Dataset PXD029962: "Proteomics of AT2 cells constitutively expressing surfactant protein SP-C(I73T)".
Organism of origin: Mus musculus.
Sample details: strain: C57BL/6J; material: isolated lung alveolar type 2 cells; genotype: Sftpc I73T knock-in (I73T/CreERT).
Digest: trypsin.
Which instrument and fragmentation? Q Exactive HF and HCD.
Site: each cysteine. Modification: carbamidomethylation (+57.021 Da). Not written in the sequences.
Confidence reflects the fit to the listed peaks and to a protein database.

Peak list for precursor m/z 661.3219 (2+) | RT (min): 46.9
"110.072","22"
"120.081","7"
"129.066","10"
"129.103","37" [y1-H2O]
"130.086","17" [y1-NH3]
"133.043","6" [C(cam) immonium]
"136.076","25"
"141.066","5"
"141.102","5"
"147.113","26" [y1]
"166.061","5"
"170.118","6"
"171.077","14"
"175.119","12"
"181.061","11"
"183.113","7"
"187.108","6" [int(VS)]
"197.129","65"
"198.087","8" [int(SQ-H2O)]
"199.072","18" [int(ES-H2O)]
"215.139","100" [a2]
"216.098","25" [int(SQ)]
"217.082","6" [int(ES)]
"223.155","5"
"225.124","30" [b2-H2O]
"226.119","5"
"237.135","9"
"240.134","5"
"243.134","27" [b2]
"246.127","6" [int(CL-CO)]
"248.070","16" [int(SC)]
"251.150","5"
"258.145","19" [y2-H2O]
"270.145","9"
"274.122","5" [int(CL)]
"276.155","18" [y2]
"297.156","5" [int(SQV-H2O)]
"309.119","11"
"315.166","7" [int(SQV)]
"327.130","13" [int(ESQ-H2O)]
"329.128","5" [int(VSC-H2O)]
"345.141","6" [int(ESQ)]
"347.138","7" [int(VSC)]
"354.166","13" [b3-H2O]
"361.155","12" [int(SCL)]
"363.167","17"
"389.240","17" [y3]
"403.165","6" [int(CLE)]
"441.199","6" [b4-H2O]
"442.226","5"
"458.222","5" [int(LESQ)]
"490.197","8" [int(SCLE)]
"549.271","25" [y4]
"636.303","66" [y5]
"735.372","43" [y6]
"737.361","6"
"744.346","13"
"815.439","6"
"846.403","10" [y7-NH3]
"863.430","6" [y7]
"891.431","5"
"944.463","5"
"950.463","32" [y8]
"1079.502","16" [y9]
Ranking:
- ELESQVSCLEK | 99%
Molecular formula: C54H92N14O22S
Theoretical neutral mass: 1320.6231 Da
Error: +4.6 ppm
Share of listed intensity explained: 69%
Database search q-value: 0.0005